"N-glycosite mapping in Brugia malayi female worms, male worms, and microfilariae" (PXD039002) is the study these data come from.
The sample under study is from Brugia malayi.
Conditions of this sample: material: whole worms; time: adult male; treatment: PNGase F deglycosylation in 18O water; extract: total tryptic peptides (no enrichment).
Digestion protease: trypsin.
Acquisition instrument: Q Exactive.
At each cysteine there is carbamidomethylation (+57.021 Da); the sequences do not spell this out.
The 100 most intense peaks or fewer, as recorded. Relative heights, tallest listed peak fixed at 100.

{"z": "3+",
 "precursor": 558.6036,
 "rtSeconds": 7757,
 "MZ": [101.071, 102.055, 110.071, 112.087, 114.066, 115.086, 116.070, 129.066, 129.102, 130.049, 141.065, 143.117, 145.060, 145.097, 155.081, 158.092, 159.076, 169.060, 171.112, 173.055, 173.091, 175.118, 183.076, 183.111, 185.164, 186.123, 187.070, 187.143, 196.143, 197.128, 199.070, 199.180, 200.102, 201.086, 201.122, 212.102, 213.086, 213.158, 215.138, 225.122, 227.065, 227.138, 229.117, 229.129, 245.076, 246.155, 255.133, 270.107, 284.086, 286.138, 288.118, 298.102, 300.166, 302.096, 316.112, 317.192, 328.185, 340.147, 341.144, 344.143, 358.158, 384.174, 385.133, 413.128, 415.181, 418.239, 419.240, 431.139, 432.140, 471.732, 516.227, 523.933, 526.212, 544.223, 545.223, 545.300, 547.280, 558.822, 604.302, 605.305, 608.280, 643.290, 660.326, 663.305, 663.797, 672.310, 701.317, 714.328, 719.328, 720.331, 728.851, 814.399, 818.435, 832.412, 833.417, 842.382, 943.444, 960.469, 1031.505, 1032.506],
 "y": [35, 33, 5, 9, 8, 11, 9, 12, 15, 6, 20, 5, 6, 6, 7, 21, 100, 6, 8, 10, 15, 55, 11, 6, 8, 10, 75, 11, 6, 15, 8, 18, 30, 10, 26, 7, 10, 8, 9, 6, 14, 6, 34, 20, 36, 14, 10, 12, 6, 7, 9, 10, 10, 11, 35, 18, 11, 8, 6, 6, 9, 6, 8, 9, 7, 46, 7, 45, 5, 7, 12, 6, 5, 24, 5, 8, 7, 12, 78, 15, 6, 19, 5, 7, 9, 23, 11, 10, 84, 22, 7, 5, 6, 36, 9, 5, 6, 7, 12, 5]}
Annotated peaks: 175.118: y1 +R; 246.155: y2 +A; 317.192: y3 +A; 418.239: y4 +T; 547.280: y5 +E; 604.302: y6 +G; 719.328: y7 +D; 832.412: y8 +I; 960.469: y9 +Q; 1031.505: y10 +A; 187.070: b2 +DA; 316.112: b3 +E; 431.139: b4 +D; 544.223: b5 +L; 643.290: b6 +V; 714.328: b7 +A; 842.382: b8 +Q; 158.092: y1-17; 229.129: y2-17; 300.166: y3-17; 701.317: y7-18; 814.399: y8-18; 943.444: y9-17; 471.732: y9-18^2; 169.060: b2-18; 298.102: b3-18; 413.128: b4-18; 526.212: b5-18; 159.076: a2; 288.118: a3; 516.227: a5; 143.117: VA-28 internal; 145.060: DG-28 internal; 145.097: TA-28 internal; 155.081: TA-18 internal; 171.112: VA internal; 173.055: DG internal; 173.091: TA internal; 183.076: AE-18 internal; 185.164: LV-28 internal; 200.102: AQ internal; 201.086: AE internal; 201.122: DL-28 internal; 213.158: LV internal; 227.065: ED-18 internal; 229.117: DL internal; 245.076: ED internal; 284.086: DGE-18 internal; 286.138: IDG internal; 302.096: DGE internal; 328.185: DLV internal; 340.147: EDL-18 internal; 358.158: EDL internal; 415.181: IDGE internal; 101.071: immonium Q; 102.055: immonium E; 112.087: immonium R-17; 419.240: y4 13C; 432.140: b4 13C; 545.223: b5 13C; 605.305: y6 13C; 720.331: y7 13C; 833.417: y8 13C; 1032.506: y10 13C
Candidate sequences:
- DAEDLVAQIDGETAAR	almost certain
Chemical formula: C68H112N20O29; Theoretical neutral mass: 1672.7904 Da; Precursor error: -0.9 ppm; Precursor neutral mass: 1672.789 Da